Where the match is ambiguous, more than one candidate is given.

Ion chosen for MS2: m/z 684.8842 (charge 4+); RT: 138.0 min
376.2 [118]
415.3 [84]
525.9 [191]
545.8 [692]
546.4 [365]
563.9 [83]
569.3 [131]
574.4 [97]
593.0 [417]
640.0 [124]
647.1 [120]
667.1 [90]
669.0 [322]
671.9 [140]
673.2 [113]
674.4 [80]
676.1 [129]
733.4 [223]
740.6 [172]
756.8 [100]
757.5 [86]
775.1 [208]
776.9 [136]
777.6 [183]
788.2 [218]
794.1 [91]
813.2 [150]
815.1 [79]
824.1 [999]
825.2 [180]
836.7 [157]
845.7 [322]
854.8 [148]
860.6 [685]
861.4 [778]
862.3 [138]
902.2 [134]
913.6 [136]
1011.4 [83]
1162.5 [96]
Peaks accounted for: nothing assigned
Best match: no confident match
Measured neutral mass: 2735.508 Da

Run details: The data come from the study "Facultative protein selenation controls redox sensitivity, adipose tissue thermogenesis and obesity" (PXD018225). Sample origin: Mus musculus. For digestion, trypsin was used. Tandem mass spectra were obtained on LTQ Orbitrap Velos by means of CID fragmentation. Fragment tolerance: 0.5 m/z.